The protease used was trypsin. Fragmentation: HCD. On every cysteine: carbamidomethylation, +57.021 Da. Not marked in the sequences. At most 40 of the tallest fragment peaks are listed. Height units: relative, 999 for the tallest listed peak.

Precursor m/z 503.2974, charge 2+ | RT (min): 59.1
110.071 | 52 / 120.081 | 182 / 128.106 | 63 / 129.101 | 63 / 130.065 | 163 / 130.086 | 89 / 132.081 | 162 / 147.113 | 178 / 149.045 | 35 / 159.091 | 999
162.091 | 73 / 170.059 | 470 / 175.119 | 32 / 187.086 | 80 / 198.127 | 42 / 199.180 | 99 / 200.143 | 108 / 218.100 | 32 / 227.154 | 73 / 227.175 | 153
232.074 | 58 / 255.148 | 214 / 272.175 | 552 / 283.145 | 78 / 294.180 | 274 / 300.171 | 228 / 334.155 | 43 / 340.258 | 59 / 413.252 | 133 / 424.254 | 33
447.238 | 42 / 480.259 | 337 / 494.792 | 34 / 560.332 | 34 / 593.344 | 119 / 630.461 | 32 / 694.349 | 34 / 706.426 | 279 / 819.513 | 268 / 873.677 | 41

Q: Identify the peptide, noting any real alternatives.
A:
1) WLLIWFK - high

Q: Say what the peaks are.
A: y(1) at 147.113, y(2) at 294.180, y(3) at 480.259, y(4) at 593.344, y(5) at 706.426, y(6) at 819.513, b(2) at 300.171, b(3) at 413.252, y(1)-18 at 129.101, y(1)-17 at 130.086, a(2) at 272.175, internal LL-28 at 199.180, internal LL at 227.175, internal WF at 334.155, internal LLI at 340.258, internal IWF at 447.238, immonium F at 120.081, immonium W at 159.091

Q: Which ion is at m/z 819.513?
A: m/z: 819.513 | Ion: y(6) | Description: the last 6 residues (LLIWFK), charge 1+

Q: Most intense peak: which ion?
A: The peak at m/z 159.091 comes from immonium W, that is, the immonium ion of tryptophan.

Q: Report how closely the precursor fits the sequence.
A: The theoretical value, m/z 503.2997, yields a relative error of -4.5 ppm.

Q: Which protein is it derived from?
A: TBC1 domain family member 17 (TBC1D17, Q9HA65), residues 495 to 501.